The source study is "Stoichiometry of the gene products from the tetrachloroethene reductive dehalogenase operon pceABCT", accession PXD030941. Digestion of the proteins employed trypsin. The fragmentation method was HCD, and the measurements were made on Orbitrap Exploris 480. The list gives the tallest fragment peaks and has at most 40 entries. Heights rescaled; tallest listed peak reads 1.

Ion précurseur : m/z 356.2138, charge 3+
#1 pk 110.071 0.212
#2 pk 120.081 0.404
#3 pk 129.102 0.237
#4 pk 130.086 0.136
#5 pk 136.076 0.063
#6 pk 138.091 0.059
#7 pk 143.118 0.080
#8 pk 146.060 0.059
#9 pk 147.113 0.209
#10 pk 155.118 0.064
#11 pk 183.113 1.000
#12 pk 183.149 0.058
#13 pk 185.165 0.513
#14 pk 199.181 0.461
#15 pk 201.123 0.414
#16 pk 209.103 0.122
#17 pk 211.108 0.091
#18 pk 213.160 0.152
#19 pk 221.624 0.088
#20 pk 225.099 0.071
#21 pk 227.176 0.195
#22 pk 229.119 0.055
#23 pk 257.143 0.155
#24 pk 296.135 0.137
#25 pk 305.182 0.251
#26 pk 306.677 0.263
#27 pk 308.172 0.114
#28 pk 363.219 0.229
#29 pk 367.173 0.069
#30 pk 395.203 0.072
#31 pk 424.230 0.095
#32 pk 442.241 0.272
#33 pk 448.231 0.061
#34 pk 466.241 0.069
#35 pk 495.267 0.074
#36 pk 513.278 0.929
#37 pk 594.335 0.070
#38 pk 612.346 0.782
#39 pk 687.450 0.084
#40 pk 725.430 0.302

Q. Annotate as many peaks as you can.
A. H immonium = 110.071, y(1)-H2O = 129.102, y(1)-NH3 = 130.086, y(1) = 147.113, internal-VI-CO = 185.165, internal-IL-CO = 199.181, a(2) = 201.123, internal-AH = 209.103, b(2)-H2O = 211.108, internal-VI = 213.160, y(4)²⁺ = 221.624, internal-HS = 225.099, internal-IL = 227.176, b(2) = 229.119, y(5)²⁺ = 257.143, internal-AHS = 296.135, y(3) = 305.182, y(6)²⁺ = 306.677, internal-VAH = 308.172, y(7)²⁺ = 363.219, internal-AHSA = 367.173, internal-VAHS = 395.203, y(4)-H2O = 424.230, y(4) = 442.241, y(5)-H2O = 495.267, y(5) = 513.278, y(6)-H2O = 594.335, y(6) = 612.346, y(7) = 725.430

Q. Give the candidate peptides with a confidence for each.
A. EVILVAHSAK, almost certain